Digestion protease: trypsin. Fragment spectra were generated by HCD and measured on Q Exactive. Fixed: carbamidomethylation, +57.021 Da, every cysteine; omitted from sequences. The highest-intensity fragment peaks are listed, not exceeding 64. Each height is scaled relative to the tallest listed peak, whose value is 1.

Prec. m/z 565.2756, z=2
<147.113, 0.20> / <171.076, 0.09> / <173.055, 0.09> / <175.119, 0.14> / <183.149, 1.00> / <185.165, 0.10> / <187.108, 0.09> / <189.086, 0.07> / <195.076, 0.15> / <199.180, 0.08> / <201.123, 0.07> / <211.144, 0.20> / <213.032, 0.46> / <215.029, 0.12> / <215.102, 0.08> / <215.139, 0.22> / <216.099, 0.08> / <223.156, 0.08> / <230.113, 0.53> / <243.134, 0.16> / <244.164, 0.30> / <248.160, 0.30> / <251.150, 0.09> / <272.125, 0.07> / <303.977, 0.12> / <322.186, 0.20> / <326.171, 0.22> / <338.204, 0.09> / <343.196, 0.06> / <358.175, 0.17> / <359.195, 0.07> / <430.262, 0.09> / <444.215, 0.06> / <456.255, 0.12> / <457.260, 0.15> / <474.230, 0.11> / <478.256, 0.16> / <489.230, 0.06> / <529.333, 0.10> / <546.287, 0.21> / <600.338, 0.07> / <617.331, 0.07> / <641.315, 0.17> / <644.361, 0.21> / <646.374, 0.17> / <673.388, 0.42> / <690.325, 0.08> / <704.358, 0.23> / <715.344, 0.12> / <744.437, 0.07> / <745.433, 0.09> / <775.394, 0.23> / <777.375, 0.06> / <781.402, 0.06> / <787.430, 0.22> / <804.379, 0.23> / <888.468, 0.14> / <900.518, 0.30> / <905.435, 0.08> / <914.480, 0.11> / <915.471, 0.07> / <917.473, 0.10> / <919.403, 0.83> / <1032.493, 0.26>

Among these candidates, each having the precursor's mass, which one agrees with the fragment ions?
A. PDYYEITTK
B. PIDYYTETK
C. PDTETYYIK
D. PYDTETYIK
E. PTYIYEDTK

(B)
Counting the matched b and y ions gives 4 for A, 10 for B, 3 for C, 2 for D and 3 for E.

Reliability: near certain, 99%
Explained peaks: 147.113 = y1; 248.160 = y2; 478.256 = y4; 641.315 = y5; 804.379 = y6; 919.403 = y7; 1032.493 = y8; 211.144 = b2; 326.171 = b3; 489.230 = b4; 359.195 = y3-H2O; 183.149 = a2